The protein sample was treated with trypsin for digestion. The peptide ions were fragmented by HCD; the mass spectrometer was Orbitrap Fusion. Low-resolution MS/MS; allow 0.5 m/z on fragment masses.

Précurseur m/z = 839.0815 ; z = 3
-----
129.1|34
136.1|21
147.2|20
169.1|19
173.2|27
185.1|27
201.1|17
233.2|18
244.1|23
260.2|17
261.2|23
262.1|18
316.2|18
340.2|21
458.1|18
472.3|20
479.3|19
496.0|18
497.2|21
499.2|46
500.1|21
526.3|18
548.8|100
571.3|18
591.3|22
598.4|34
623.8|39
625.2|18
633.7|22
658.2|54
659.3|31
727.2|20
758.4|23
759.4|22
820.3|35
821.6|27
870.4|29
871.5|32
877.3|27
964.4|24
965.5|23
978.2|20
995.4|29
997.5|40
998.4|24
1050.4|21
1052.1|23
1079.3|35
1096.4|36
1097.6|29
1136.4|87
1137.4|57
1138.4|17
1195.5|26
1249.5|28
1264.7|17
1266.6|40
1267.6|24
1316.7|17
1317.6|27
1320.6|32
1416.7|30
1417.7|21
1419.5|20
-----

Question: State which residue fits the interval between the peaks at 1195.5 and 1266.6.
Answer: A difference of 71.1 is observed; it matches alanine (A), residue mass 71.0.

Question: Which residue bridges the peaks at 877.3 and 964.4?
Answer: They sit 87.1 apart, and that matches serine (S) (residue mass 87.0).

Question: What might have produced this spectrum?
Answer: RWDLSPQNVVAIGDSGNDAEMLK
How sure: confident
Not ruled out: none

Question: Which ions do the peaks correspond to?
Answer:
ion	m/z
b9^2+	548.8
y11	1136.4
y11 isotope	1137.4
b5	658.2
b8^2+	499.2
b8	997.5
b11	1266.6
b9	1096.4
y10	1079.3
y7	820.3
a1 or y1-H2O	129.1
b10^2+	598.4
y13	1320.6
b9 isotope	1097.6
y12	1249.5
y8	877.3
b10	1195.5
y9	964.4
b11 isotope	1267.6
y5	591.3
b11^2+	633.7
y14	1419.5
b4	571.3
b3	458.1
y2	260.2

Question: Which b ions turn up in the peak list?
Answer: b3, b4, b5, b8, b9, b10 and b11.

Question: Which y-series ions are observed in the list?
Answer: y2, y5, y7, y8, y9, y10, y11, y12, y13 and y14.